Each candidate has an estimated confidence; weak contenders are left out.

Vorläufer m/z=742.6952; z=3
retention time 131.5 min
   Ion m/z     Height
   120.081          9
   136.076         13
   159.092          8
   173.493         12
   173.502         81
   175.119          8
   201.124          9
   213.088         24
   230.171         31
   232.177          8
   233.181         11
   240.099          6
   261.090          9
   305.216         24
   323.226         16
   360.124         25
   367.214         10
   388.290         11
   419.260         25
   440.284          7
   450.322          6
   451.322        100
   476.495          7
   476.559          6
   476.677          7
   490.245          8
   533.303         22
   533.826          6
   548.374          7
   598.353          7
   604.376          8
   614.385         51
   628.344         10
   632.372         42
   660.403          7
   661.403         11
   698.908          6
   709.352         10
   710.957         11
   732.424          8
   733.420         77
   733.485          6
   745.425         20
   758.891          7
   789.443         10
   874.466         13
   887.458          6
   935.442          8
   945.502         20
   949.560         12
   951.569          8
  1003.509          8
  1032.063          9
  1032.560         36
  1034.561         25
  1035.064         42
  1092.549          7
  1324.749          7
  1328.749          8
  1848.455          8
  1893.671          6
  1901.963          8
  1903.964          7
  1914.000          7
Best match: (tmtpro)-NNVTPDM(ox)MEEMYK(tmtpro)
Assignment confidence: 75%
Alternatives: (tmtpro)-NNVTPDMM(ox)EEMYK(tmtpro) (20%)
Positional isomers that this scan does not fully resolve.
Organism: Mus musculus | Observed mass: 2225.064 Da
Assigned peaks (first sequence):
451.322	y1
733.420	b4
614.385	y2
632.372	b3
360.124	int. PDM(ox)
419.260	b1
305.216	tag ion
533.303	b2
745.425	y3
945.502	b6
136.076	immonium Y
874.466	y4
604.376	a3
1003.509	y5

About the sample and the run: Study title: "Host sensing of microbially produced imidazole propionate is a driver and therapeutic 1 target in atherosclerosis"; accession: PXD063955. The sample was obtained from Mus musculus. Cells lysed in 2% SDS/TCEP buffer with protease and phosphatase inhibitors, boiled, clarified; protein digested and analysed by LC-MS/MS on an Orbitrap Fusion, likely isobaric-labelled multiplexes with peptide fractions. The digesting enzyme was trypsin. Spectra were acquired by HCD fragmentation; the instrument was Orbitrap Fusion.